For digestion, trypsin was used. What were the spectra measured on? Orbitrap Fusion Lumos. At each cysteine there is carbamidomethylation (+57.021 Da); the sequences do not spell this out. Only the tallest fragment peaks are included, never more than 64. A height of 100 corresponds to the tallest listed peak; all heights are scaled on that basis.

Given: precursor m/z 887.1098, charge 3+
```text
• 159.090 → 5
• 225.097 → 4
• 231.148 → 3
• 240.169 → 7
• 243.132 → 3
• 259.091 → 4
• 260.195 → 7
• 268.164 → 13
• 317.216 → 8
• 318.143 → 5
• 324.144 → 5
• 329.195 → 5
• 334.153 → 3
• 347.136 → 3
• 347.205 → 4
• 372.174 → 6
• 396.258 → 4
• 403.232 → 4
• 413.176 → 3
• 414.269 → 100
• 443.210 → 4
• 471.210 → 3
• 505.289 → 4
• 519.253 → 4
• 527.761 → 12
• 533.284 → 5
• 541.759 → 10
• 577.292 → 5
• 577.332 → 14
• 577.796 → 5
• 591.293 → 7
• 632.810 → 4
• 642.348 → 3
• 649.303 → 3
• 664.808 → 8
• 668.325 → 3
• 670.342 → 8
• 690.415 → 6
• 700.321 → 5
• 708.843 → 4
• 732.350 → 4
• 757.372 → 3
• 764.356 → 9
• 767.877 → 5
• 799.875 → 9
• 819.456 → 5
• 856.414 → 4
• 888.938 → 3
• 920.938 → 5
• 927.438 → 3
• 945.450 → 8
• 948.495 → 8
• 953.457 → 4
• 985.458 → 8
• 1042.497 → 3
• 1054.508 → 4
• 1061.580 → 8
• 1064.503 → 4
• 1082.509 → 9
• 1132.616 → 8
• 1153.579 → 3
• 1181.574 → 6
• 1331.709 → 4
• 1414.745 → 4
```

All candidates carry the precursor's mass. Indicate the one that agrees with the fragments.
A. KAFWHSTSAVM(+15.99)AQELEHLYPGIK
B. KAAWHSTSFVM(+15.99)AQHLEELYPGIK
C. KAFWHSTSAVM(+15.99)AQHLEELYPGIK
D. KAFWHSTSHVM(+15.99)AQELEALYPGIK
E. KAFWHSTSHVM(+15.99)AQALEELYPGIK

Option: E; peptide: KAFWHSTSHVM(+15.99)AQALEELYPGIK. b and y ions matched: 11 for A, 12 for B, 17 for C, 20 for D and 26 for E.

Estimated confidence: 99%
Peaks accounted for: [(159.090, "immonium W"), (225.097, "internal HS"), (243.132, "internal LE"), (259.091, "internal EE"), (260.195, "y2"), (268.164, "internal PGI"), (317.216, "y3"), (318.143, "internal VM(+15.99)A"), (324.144, "internal WH"), (329.195, "b3-H2O"), (334.153, "internal FW"), (347.136, "internal M(+15.99)AQ"), (347.205, "b3"), (372.174, "internal LEE"), (396.258, "y4-H2O"), (413.176, "internal HSTS"), (414.269, "y4"), (443.210, "internal ALEE"), (471.210, "internal FWH"), (505.289, "a4"), (533.284, "b4"), (541.759, "b9 2+"), (577.332, "y5"), (591.293, "b10 2+"), (642.348, "a5"), (664.808, "b11 2+"), (670.342, "b5"), (690.415, "y6"), (700.321, "b12 2+"), (757.372, "b6"), (764.356, "b13 2+"), (799.875, "b14 2+"), (819.456, "y7"), (856.414, "b15 2+"), (920.938, "b16 2+"), (927.438, "b8-H2O"), (945.450, "b8"), (948.495, "y8"), (985.458, "b17 2+"), (1054.508, "a9"), (1061.580, "y9"), (1064.503, "b9-H2O"), (1082.509, "b9"), (1132.616, "y10"), (1153.579, "a10"), (1181.574, "b10"), (1331.709, "y12"), (1414.745, "y13-CH4SO")]